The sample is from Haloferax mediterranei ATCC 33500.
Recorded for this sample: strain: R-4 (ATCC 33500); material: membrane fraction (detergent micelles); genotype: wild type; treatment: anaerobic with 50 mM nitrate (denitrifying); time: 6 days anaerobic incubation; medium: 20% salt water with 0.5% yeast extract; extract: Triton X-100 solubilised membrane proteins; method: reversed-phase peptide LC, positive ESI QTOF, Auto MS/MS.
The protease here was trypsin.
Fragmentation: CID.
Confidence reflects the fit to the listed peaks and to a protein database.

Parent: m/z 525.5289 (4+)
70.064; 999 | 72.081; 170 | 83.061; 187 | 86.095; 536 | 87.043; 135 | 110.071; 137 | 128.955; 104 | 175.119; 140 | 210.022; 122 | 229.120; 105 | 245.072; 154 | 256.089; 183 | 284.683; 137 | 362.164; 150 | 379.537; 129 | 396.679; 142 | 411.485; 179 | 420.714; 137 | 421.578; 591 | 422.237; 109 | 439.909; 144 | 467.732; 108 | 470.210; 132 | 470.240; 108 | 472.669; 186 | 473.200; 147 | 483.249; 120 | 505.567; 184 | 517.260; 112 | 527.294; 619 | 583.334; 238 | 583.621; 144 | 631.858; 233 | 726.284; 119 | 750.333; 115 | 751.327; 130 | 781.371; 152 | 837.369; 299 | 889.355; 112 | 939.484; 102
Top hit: TLHPEDGSPIIVEHGDKVR (confidence 0.90)
Modified residues: none | Chemical formula: C91H147N27O30 | Calculated mass: 2098.0807 Da | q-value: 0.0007 | Source protein: Membrane protein (aniA, I3R6M2) | Position in protein: 259-277 | Observed mass: 2098.086 Da | Stretches of unproven order: T1-G7, E13-V18
Fragment ions:
70.064; 999 (imm. P) | 72.081; 170 (imm. V) | 83.061; 187 (unknown) | 86.095; 536 (imm. L/I) | 87.043; 135 (unknown) | 110.071; 137 (imm. H) | 128.955; 104 (unknown) | 175.119; 140 (y1+) | 210.022; 122 (unknown) | 229.120; 105 (unknown) | 245.072; 154 (unknown) | 256.089; 183 (unknown) | 284.683; 137 (unknown) | 362.164; 150 (unknown) | 379.537; 129 (unknown) | 396.679; 142 (unknown) | 411.485; 179 (unknown) | 420.714; 137 (y7++) | 421.578; 591 (y11+++) | 422.237; 109 (unknown) | 439.909; 144 (unknown) | 467.732; 108 (unknown) | 470.210; 132 (unknown) | 470.240; 108 (unknown) | 472.669; 186 (unknown) | 473.200; 147 (unknown) | 483.249; 120 (unknown) | 505.567; 184 (unknown) | 517.260; 112 (unknown) | 527.294; 619 (unknown) | 583.334; 238 (y10++) | 583.621; 144 (unknown) | 631.858; 233 (y11++) | 726.284; 119 (unknown) | 750.333; 115 (b7+) | 751.327; 130 (unknown) | 781.371; 152 (unknown) | 837.369; 299 (b8+) | 889.355; 112 (unknown) | 939.484; 102 (y8+)